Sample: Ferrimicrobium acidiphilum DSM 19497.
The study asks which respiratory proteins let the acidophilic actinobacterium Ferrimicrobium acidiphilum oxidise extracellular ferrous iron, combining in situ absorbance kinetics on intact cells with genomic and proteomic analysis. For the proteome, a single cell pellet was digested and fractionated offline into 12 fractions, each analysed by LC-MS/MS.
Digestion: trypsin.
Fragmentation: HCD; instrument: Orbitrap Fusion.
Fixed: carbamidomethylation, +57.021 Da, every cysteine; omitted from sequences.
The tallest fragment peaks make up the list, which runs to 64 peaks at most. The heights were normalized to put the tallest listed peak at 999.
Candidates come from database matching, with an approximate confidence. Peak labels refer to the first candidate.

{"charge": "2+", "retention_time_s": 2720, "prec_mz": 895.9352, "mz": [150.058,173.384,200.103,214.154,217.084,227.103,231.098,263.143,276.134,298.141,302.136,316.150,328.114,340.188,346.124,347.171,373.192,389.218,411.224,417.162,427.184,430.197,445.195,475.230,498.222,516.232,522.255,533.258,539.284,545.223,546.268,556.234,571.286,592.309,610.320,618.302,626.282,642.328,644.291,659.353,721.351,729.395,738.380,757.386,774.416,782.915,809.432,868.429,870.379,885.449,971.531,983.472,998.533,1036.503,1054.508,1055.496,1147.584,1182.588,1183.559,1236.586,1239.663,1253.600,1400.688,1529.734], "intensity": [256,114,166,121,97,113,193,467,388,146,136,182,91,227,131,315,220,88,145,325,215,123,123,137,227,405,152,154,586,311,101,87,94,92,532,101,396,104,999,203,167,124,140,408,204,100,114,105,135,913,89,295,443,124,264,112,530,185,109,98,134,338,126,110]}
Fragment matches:
y1: 150.06
y2: 263.14
y10: 1147.58
b3: 316.15
b4: 445.20
b5: 516.23
b6: 644.29
b8: 870.38
b9: 983.47
b10: 1054.51
b12: 1253.60
b13: 1400.69
y3-H2O: 373.19
b3-H2O: 298.14
b4-H2O: 427.18
b5-H2O: 498.22
b6-H2O: 626.28
b10-H2O: 1036.50
b12-NH3: 1236.59
internal TEA: 302.14
internal DTE-H2O: 328.11
internal PEL: 340.19
internal DTE: 346.12
internal QAF: 347.17
internal FQI: 389.22
internal PELA: 411.22
internal DTEA: 417.16
internal TEAQ: 430.20
internal QAFQ: 475.23
internal PELAQ: 539.28
internal PELAQA: 610.32
Sequences that fit:
1. VDTEAQPELAQAFQIM: 0.99
PTMs: none
Elemental formula: C78H123N19O27S
Taxon: Ferrimicrobium acidiphilum
Peptide ends: one end was not made by the enzyme